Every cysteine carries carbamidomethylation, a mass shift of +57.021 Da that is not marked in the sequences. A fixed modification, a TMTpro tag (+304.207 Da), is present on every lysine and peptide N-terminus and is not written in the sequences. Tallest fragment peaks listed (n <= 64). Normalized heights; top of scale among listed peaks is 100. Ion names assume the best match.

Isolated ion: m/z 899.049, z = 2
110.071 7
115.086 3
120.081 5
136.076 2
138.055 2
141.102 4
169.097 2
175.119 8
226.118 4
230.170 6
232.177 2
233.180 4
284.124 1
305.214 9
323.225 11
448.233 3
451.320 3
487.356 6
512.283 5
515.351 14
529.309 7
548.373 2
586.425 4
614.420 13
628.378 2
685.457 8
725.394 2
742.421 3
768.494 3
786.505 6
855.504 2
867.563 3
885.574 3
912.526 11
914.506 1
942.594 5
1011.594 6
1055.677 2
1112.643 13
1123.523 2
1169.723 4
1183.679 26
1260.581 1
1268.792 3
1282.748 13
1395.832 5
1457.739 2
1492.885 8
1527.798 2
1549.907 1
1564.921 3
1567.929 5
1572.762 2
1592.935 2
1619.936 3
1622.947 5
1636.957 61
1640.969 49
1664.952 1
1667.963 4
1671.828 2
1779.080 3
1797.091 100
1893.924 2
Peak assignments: y1 at 175.119, y5 at 529.309, y6 at 628.378, y7 at 742.421, y8 at 855.504, y9 at 912.526, y10 at 1011.594, y11 at 1112.643, y12 at 1183.679, y13 at 1282.748, y14 at 1395.832, b2 at 515.351, b3 at 614.420, b4 at 685.457, b5 at 786.505, b6 at 885.574, b7 at 942.594, b8 at 1055.677, b9 at 1169.723, b10 at 1268.792, y5-NH3 at 512.283, y7-NH3 at 725.394, b5-H2O at 768.494, b6-H2O at 867.563, a2 at 487.356, a3 at 586.425, parent at 1797.091, cleaved tag at 305.214
ID: PLVATVGLNVPASVR
Reliability: 99%
Modified residues: only the fixed ones | Elemental formula: C75[13C]7H142N20[15N]2O22 | Monoisotopic mass: 1796.0845 Da | Bond coverage: 11 of 14 | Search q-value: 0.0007 | Protein match: Cytochrome b-c1 complex subunit Rieske, mitochondrial (Uqcrfs1, P20788) | Location: 63-77 | Species: Rattus norvegicus

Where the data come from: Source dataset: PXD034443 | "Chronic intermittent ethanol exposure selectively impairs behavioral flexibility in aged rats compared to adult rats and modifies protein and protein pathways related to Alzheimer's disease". Taxon: Rattus norvegicus. For digestion, trypsin was used. Recorded on Q Exactive HF.